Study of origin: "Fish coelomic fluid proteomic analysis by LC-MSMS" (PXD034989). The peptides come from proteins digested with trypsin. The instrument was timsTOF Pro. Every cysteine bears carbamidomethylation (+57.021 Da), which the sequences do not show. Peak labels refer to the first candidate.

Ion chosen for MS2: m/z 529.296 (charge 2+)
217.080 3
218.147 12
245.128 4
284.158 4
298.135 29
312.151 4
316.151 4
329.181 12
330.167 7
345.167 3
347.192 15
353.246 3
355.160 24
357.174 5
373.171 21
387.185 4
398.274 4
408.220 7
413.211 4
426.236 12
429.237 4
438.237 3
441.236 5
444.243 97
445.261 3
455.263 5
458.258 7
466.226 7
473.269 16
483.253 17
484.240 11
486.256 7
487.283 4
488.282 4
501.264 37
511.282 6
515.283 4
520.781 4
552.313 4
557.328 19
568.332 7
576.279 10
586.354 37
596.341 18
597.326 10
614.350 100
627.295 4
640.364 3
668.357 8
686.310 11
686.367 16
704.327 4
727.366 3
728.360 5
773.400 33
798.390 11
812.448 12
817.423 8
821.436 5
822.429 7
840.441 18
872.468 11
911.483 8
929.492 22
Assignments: 218.147 (y2), 347.192 (y3), 444.243 (y4), 557.328 (y5), 686.367 (y6), 773.400 (y7), 872.468 (y8), 929.492 (y9), 501.264 (b5), 614.350 (b6), 840.441 (b8), 911.483 (b9), 329.181 (y3-H2O), 330.167 (y3-NH3), 426.236 (y4-H2O), 668.357 (y6-H2O), 483.253 (b5-H2O), 484.240 (b5-NH3), 596.341 (b6-H2O), 597.326 (b6-NH3), 822.429 (b8-H2O), 473.269 (a5), 586.354 (a6), 812.448 (a8), 520.781 (p-NH3++), 217.080 (int SE), 298.135 (int PEA), 316.151 (int VSE), 373.171 (int GVSE)
Rank 1: KGVSEIPEAK
Confidence: 0.99
Elemental formula: C46H80N12O16 | Share of listed intensity explained: 75% | Bonds covered: 9 of 9